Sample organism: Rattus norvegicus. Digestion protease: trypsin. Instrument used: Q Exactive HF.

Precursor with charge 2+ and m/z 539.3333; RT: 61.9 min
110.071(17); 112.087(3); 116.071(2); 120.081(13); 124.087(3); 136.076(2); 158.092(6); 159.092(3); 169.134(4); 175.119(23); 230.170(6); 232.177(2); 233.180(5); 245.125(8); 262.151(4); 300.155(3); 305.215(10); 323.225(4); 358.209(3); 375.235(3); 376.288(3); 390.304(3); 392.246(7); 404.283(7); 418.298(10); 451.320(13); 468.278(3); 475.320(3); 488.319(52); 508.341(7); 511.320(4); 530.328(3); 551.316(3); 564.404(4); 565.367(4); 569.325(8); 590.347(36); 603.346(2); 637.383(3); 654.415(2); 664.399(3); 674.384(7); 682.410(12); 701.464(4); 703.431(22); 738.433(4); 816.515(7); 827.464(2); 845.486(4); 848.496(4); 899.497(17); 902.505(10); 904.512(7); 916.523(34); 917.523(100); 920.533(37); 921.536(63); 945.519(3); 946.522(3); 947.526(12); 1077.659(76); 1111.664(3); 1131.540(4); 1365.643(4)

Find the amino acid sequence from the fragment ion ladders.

Since the precursor at m/z 539.3333 has charge 2+, its neutral mass is 1076.652 Da.

y ions in order from the C-terminus, measured from water plus a proton (19.018):
y1 175.119: +156.101 = R
y2 262.151: +87.032 = S
y3 375.235: +113.084 = L/I
y4 488.319: +113.084 = L/I
y5 603.346: +115.027 = D
y6 674.384: +71.038 = A
Subtracting the last y ion from MH+: 403.28 = V with the terminal +304.21

b ladder, starting at 1.007 for a proton, read from the N-terminus:
b1 404.283: +403.276 = V with the terminal +304.21
b2 475.320: +71.037 = A
b3 590.347: +115.027 = D
b4 703.431: +113.084 = L/I
b5 816.515: +113.084 = L/I
Subtract the last b ion from the whole peptide (MH+, less water): 243.13 = a gap that fits R + S (order open)

This spectrum was matched to (tmtpro)-VADLLSR, which has a computed mass of 1076.651 Da. The ladders do not distinguish L from I.

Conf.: high
Annotation: imm R-NH3 at 112.087; y1-NH3 at 158.092; y1 at 175.119; y2-NH3 at 245.125; y2 at 262.151; internal ADL at 300.155; intact tag at 305.215; y3-NH3 at 358.209; y3 at 375.235; a1 at 376.288; b1 at 404.283; b2 at 475.320; y4 at 488.319; precursor-H2O^2 at 530.328; b3 at 590.347; y5 at 603.346; y6 at 674.384; b4 at 703.431; b5 at 816.515; precursor at 1077.659